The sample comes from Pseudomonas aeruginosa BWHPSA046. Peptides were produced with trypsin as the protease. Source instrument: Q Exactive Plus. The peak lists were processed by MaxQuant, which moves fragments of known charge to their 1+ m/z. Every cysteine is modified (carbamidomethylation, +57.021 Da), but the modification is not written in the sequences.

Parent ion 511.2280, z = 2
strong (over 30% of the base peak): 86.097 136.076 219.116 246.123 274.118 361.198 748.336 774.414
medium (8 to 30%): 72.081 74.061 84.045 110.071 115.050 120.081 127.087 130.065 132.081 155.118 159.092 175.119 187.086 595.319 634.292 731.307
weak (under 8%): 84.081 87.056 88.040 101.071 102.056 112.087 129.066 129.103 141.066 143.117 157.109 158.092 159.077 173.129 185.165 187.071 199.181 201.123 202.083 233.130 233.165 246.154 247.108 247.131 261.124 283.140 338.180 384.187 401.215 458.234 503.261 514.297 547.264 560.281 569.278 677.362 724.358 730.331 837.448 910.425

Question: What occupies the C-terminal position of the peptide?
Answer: R = arginine.

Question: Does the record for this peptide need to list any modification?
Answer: No, none.

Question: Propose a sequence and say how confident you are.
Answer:
#1 SWNSADWR | almost certain, 98%

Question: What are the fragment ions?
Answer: 87.056: imm. N, 88.040: imm. D, 112.087: imm. R-NH3, 157.109: y1-H2O, 158.092: y1-NH3, 159.092: imm. W, 175.119: y1, 246.123: a2, 274.118: b2, 361.198: y2, 547.264: y4, 634.292: y5, 730.331: y6-H2O, 731.307: y6-NH3, 748.336: y6

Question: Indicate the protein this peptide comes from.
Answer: Kynureninase (kynU, A0A0C7CWF7), residues 63 to 70.

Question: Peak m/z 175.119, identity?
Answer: m/z 175.119 corresponds to y1, i.e. the last residue (R), charge 1+.